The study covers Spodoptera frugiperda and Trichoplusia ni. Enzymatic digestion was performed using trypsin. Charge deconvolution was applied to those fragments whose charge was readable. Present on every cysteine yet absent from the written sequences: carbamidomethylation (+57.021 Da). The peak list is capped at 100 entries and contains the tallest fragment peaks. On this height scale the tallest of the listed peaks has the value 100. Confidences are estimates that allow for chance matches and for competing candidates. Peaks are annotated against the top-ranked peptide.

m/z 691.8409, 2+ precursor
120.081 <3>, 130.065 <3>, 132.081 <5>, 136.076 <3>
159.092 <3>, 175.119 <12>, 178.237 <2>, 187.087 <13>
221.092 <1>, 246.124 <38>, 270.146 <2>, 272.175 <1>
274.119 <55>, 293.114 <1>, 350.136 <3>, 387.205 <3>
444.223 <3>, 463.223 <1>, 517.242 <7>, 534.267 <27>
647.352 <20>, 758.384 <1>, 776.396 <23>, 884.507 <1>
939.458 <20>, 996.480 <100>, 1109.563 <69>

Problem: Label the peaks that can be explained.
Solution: 175.12 -> y1+, 534.27 -> y4+, 647.35 -> y5+, 776.40 -> y6+, 939.46 -> y7+, 996.48 -> y8+, 1109.56 -> y9+, 274.12 -> b2+, 387.21 -> b3+, 444.22 -> b4+, 517.24 -> y4-NH3+, 758.38 -> y6-H2O+, 246.12 -> a2+, 221.09 -> int(GY), 293.11 -> int(YE), 350.14 -> int(GYE), 463.22 -> int(LGYE), 120.08 -> immonium F, 136.08 -> immonium Y, 159.09 -> immonium W

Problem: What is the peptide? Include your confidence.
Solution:
1. SWLGYELPFDR (99%)